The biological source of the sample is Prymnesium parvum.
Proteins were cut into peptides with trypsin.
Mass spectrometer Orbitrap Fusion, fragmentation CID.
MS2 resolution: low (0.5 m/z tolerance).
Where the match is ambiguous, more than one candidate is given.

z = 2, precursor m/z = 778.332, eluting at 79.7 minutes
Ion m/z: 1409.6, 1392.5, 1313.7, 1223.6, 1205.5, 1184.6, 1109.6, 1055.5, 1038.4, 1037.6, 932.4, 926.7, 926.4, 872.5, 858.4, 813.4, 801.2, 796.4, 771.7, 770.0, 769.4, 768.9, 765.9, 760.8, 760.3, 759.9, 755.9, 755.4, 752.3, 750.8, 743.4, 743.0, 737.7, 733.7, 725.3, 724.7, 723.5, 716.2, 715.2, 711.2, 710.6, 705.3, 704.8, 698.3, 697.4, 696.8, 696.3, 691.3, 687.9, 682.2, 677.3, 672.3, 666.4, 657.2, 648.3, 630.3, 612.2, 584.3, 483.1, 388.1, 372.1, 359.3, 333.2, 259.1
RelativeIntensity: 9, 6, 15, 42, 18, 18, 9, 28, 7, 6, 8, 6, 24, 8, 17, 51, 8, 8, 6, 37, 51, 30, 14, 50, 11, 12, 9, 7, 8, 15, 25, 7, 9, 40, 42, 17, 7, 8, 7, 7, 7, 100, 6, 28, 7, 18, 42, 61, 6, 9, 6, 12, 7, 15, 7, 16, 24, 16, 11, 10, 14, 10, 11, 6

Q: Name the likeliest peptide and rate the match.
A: EIEEELDNHNWGA (confidence 99%)

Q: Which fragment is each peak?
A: {"y(3) +WGA": 333.2, "y(5) +HN": 584.3, "y(6) +N": 698.3, "y(7) +D": 813.4, "y(8) +L": 926.4, "y(9) +E": 1055.5, "y(10) +E": 1184.6, "y(11) +E": 1313.7, "b(3) +EIE": 372.1, "b(5) +EE": 630.3, "b(6) +L": 743.4, "b(7) +D": 858.4, "b(9) +NH": 1109.6, "b(10) +N": 1223.6, "b(11) +W": 1409.6, "b(11)²⁺": 705.3, "b(12)²⁺ +G": 733.7, "y(7)-NH3": 796.4, "y(9)-H2O": 1037.6, "y(9)-NH3": 1038.4, "b(4)-H2O": 483.1, "b(5)-H2O": 612.2, "b(10)-H2O": 1205.5, "b(11)-NH3": 1392.5, "p-H2O²⁺": 769.4}

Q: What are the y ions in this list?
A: y3, y5, y6, y7, y8, y9, y10 and y11.

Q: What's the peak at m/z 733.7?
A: The ion b(12)²⁺ gives the peak at m/z 733.7; it corresponds to the first 12 residues (EIEEELDNHNWG), charge 2+.